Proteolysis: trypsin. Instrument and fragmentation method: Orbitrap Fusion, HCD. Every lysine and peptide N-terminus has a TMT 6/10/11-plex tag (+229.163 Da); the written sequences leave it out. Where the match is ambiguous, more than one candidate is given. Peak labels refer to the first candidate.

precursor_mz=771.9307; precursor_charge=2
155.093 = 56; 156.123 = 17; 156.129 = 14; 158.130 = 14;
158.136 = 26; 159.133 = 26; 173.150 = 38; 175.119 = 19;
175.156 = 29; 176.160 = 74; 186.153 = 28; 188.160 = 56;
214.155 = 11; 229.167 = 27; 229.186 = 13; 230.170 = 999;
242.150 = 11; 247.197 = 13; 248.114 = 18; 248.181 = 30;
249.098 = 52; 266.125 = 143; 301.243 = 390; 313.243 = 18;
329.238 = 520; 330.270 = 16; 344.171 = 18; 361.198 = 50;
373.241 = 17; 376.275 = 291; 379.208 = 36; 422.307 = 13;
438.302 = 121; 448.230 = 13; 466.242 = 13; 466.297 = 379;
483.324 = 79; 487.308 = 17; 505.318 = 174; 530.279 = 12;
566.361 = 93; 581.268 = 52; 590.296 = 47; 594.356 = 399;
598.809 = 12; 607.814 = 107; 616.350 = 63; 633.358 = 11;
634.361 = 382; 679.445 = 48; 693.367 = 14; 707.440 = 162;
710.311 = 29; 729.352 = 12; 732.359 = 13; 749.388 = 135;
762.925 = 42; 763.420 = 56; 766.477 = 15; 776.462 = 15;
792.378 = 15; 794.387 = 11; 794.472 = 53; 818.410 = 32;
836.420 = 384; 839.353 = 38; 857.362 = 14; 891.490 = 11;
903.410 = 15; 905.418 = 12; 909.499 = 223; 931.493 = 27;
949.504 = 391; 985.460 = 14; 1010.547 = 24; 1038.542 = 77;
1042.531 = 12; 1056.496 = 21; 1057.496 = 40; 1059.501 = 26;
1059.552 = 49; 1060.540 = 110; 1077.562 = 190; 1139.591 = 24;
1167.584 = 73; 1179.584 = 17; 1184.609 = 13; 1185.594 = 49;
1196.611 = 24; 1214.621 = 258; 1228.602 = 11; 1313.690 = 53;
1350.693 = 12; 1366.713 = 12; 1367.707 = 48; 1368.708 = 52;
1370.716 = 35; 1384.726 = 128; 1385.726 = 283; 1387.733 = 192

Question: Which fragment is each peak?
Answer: 376.275 = y1, 505.318 = y2, 634.361 = y3, 749.388 = y4, 836.420 = y5, 949.504 = y6, 1077.562 = y7, 1214.621 = y8, 607.814 = y8^2+, 329.238 = b1, 466.297 = b2, 594.356 = b3, 707.440 = b4, 794.472 = b5, 909.499 = b6, 1038.542 = b7, 1167.584 = b8, 487.308 = y2-H2O, 616.350 = y3-H2O, 732.359 = y4-NH3, 818.410 = y5-H2O, 931.493 = y6-H2O, 1059.552 = y7-H2O, 1060.540 = y7-NH3, 530.279 = y7-H2O^2+, 1196.611 = y8-H2O, 598.809 = y8-H2O^2+, 776.462 = b5-H2O, 891.490 = b6-H2O, 301.243 = a1, 438.302 = a2, 566.361 = a3, 679.445 = a4, 766.477 = a5, 1010.547 = a7, 1139.591 = a8, 762.925 = precursor-H2O^2+, 763.420 = precursor-NH3^2+, 214.155 = internal-QL-CO, 242.150 = internal-QL, 266.125 = internal-HQ, 379.208 = internal-HQL, 466.242 = internal-HQLS, 230.170 = intact tag

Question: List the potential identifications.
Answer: VHQLSDEEK (prob. 99%)

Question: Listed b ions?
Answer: b1, b2, b3, b4, b5, b6, b7 and b8.

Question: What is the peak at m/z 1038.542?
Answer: The annotation at m/z 1038.542 is b7, which stands for the first 7 residues (VHQLSDE), charge 1+.